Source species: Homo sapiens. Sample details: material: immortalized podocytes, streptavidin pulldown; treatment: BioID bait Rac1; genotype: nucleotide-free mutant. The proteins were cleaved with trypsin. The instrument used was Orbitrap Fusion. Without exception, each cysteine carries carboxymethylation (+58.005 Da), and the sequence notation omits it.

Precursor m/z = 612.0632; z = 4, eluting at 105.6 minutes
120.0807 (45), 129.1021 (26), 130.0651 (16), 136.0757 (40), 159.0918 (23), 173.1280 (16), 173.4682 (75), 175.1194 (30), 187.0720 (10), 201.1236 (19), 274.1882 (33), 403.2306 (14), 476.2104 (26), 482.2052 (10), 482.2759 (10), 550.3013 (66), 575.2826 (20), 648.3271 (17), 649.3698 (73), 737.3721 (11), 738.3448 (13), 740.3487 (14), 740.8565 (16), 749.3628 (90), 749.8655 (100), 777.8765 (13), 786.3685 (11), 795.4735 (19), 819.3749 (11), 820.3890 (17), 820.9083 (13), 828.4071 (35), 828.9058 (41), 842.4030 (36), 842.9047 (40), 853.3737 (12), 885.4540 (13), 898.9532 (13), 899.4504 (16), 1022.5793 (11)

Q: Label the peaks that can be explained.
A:
mz,ion
175.1194,y1
274.1882,y2
403.2306,y3
550.3013,y4
649.3698,y5
737.3721,y12++
648.3271,b12++
749.3628,b14++
842.4030,b15++
898.9532,b16++
820.9083,y14-H2O++
740.8565,b14-NH3++
187.0720,internal GE
120.0807,imm F
136.0757,imm Y
159.0918,imm W
749.8655,b14++ 13C
842.9047,b15++ 13C
899.4504,b16++ 13C

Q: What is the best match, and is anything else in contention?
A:
1. ILYRPSGANHGESDWLVFEVR	0.99

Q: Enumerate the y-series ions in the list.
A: y1, y2, y3, y4, y5 and y12.

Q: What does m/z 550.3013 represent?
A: That peak, m/z 550.3013, is y4: the last 4 residues (FEVR), charge 1+.